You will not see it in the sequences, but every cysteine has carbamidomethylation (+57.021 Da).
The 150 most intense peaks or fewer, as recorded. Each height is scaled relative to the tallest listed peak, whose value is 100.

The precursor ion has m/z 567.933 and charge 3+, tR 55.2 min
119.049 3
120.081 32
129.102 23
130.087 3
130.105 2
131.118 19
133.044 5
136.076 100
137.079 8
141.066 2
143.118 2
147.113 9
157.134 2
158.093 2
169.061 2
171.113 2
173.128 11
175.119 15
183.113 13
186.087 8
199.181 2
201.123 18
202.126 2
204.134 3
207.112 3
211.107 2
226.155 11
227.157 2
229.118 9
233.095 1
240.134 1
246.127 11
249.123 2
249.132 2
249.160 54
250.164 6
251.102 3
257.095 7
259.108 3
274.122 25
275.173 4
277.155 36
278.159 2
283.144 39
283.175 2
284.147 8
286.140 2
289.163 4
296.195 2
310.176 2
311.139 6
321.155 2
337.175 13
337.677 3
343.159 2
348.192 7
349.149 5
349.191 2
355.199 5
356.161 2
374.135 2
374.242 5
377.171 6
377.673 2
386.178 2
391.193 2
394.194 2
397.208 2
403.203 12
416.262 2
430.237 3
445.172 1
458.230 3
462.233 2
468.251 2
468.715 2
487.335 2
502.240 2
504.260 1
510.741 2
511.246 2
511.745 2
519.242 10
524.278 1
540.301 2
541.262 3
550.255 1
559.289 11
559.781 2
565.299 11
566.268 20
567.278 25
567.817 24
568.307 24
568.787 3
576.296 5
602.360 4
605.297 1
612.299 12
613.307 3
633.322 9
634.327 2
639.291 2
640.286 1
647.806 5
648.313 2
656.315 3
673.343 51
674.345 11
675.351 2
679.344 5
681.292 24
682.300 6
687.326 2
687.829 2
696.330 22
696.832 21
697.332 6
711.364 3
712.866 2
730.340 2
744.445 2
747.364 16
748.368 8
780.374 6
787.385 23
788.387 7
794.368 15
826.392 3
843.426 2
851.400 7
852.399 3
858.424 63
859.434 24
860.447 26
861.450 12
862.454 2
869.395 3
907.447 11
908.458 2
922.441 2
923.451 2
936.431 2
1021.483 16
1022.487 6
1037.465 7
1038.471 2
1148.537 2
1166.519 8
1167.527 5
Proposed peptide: YFPKEGEAVDYNGGR, probability 0.99
Modified residues: none
Intensity explained: 35%
Cleavages seen: 11 of 14
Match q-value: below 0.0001
From protein: Protein disulfide-isomerase (NEMVEDRAFT_v1g118540, A7SHH5)
Location: 442-456
Precursor neutral mass: 1700.777 Da
What each peak is: immonium F = 120.081 | immonium Y = 136.076 | immonium Y M+1 = 137.079 | y1-NH3 = 158.093 | y1 = 175.119 | a2 = 283.144 | a2 M+1 = 284.147 | internal AVD = 286.140 | y3 = 289.163 | b2 = 311.139 | internal PKE = 355.199 | y4-NH3 = 386.178 | y4 = 403.203 | b9-H2O++ = 502.240 | y10++ = 519.242 | internal PKEGE = 541.262 | y5 = 566.268 | internal PKEGEA = 612.299 | internal PKEGEA M+1 = 613.307 | y12-NH3++ = 639.291 | y12++ = 647.806 | y12++ M+1 = 648.313 | y6 = 681.292 | y6 M+1 = 682.300 | y13-H2O++ = 687.326 | y13-NH3++ = 687.829 | y13++ = 696.330 | y13++ M+1 = 696.832 | y13++ M+2 = 697.332 | y7 = 780.374 | b7 = 851.400 | b7 M+1 = 852.399 | b8 = 922.441 | b8 M+1 = 923.451 | b9 = 1021.483 | b9 M+1 = 1022.487 | y10 = 1037.465 | y10 M+1 = 1038.471 | y11 = 1166.519 | y11 M+1 = 1167.527

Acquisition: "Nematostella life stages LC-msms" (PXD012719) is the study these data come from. The sample comes from Nematostella vectensis. The proteins were cleaved with trypsin. Spectra from Q Exactive, fragmentation method HCD.